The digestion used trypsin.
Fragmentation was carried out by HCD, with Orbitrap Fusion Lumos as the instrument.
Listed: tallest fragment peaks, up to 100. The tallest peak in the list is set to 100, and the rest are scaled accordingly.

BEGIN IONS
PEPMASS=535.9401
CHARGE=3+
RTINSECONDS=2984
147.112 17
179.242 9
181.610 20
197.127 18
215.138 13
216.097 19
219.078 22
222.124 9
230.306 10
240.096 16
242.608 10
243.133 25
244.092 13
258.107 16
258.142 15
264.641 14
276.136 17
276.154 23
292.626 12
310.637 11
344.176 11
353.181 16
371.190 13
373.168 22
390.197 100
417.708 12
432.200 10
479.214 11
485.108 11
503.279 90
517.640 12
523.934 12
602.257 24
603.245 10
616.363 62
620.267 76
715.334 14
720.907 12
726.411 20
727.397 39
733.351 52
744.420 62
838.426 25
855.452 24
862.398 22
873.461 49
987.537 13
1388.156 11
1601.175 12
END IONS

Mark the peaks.
147.112 [y1 +K] | 276.154 [y2 +E] | 390.197 [y3 +N] | 503.279 [y4 +I] | 616.363 [y5 +L] | 744.420 [y6 +Q] | 873.461 [y7 +E] | 276.136 [b2 +M[Oxidation]K] | 620.267 [b5 +NTE] | 310.637 [b5++] | 733.351 [b6 +L] | 862.398 [b7 +E] | 258.142 [y2-H2O] | 373.168 [y3-NH3] | 726.411 [y6-H2O] | 727.397 [y6-NH3] | 855.452 [y7-H2O] | 602.257 [b5-H2O] | 603.245 [b5-NH3] | 715.334 [b6-H2O] | 215.138 [EL-CO internal] | 216.097 [NT internal] | 240.096 [EQ-H2O internal] | 243.133 [EL internal] | 244.092 [NE internal] | 258.107 [EQ internal] | 344.176 [TEL internal] | 353.181 [LEQ-H2O internal] | 371.190 [LEQ internal]

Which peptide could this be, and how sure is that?
M[Oxidation]KNTELEQLINEK (almost certain)

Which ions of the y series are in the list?
y1, y2, y3, y4, y5, y6 and y7.

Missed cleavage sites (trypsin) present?
It contains 1, located after K2.

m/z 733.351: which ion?
The ion b6 gives the peak at m/z 733.351; it corresponds to the first 6 residues (MKNTEL), charge 1+.